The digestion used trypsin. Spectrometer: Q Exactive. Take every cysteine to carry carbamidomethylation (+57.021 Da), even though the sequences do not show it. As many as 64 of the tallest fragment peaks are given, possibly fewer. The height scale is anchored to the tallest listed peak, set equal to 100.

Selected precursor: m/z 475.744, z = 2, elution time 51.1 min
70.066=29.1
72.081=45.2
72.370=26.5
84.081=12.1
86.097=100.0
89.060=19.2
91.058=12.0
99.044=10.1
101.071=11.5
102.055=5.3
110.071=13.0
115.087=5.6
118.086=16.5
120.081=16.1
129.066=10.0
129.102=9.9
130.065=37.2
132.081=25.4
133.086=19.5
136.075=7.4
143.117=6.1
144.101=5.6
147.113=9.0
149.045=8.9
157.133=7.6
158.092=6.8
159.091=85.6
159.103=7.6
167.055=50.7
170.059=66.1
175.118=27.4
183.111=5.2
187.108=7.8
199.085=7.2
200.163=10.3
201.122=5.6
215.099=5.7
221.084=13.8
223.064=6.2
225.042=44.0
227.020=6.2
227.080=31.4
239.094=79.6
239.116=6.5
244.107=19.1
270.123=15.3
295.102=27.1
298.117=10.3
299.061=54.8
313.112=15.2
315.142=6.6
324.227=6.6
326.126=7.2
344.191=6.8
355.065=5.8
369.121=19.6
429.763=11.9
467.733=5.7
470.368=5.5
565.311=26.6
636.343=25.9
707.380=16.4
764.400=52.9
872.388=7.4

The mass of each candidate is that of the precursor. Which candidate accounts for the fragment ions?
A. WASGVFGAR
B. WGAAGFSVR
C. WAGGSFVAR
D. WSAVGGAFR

Answer: B
A count of matched b and y ions gives 2 for A, 7 for B, 4 for C and 2 for D.

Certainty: confident
Ions assigned: 159.09 -> W immonium; 764.40 -> y8; 72.08 -> V immonium; 175.12 -> y1; 565.31 -> y5; 636.34 -> y6; 244.11 -> b2; 707.38 -> y7; 120.08 -> F immonium; 344.19 -> y3-NH3; 158.09 -> y1-NH3; 315.14 -> b3